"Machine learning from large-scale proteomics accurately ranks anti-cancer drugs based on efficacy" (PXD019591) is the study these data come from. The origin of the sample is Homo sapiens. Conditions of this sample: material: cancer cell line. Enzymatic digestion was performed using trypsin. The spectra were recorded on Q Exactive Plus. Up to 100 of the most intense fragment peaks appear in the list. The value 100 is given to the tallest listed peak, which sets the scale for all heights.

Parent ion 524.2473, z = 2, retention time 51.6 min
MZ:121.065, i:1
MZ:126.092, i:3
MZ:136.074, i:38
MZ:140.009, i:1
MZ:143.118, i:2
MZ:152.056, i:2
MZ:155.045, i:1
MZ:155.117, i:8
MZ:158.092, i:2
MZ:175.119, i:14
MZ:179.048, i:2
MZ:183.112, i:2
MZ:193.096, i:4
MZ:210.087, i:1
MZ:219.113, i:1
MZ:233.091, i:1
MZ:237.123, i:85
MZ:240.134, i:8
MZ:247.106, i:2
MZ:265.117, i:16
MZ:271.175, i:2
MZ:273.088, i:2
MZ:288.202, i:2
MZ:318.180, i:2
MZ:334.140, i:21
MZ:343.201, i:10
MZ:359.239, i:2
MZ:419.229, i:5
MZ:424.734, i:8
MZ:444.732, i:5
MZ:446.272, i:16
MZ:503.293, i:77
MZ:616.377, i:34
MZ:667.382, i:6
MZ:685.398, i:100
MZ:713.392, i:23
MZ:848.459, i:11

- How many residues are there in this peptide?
  The peptide is 9 residues long.

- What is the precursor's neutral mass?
  Take the m/z, subtract 1.00728, multiply what remains by 2, and you get 1046.480 Da.

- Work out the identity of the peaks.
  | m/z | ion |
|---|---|
| 175.119 | y1 +R |
| 288.202 | y2 +L |
| 359.239 | y3 +A |
| 446.272 | y4 +S |
| 503.293 | y5 +G |
| 616.377 | y6 +L |
| 265.117 | b2 +TY |
| 158.092 | y1-17 |
| 271.175 | y2-17 |
| 685.398 | y7-98 |
| 343.201 | y7-98^2 |
| 848.459 | y8-98 |
| 424.734 | y8-98^2 |
| 247.106 | b2-18 |
| 334.140 | b3-98 |
| 237.123 | a2 |
| 136.074 | imm(Y) |

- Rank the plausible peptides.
  TYS[Phospho]LGSALR
ID confidence: very strong, 99%

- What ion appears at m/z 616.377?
  The ion at m/z 616.377 is y6, corresponding to the last 6 residues (LGSALR), charge 1+.

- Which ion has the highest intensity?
  The peak at m/z 685.398 is the ion y7-98, which here means the last 7 residues (SLGSALR), charge 1+ after loss of phosphoric acid.